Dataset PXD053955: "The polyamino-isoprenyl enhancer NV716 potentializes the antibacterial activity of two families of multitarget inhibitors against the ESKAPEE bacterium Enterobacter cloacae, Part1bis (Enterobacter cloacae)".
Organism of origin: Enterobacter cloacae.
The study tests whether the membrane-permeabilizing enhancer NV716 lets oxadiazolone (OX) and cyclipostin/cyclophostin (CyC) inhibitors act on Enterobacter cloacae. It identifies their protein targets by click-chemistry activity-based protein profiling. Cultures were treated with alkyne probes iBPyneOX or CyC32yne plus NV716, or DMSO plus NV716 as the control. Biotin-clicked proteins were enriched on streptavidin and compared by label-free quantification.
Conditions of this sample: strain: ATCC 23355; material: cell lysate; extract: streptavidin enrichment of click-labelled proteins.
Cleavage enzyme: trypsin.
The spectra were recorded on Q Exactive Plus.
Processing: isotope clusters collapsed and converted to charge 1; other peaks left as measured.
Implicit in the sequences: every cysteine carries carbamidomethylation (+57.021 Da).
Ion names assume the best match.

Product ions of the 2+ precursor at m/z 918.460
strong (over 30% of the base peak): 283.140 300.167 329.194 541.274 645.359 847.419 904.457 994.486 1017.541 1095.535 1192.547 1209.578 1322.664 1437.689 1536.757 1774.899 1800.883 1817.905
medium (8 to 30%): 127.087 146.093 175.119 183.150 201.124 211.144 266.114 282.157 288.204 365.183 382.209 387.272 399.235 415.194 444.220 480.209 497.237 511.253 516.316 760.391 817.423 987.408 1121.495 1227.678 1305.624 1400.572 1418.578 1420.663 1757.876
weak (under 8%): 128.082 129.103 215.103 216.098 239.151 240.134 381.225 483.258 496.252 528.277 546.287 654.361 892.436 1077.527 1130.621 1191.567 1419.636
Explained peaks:
175.119,y1 +R
288.204,y2 +L
387.272,y3 +V
516.316,y4 +E
645.359,y5 +E
760.391,y6 +D
847.419,y7 +S
994.486,y8 +F
1095.535,y9 +T
1209.578,y10 +N
1322.664,y11 +L
1437.689,y12 +D
1536.757,y13 +V
300.167,b2 +QK[Carbamyl]
399.235,b3 +V
1191.567,b10
1077.527,y9-H2O
1192.547,y10-NH3
1305.624,y11-NH3
1420.663,y12-NH3
282.157,b2-H2O
283.140,b2-NH3
381.225,b3-H2O
382.209,b3-NH3
496.252,b4-H2O
497.237,b4-NH3
215.103,internal-VD
216.098,internal-NT
Putative peptide: QK[Carbamyl]VDLNTFSDEEVLR
Assignment confidence: strong
Other contenders: none found
Monoisotopic mass: 1834.9061 Da; Share of listed intensity explained: 55%; Bonds covered: 13 of 14; Precursor neutral mass: 1834.905 Da; Residues whose order the peaks leave open: Q1-K2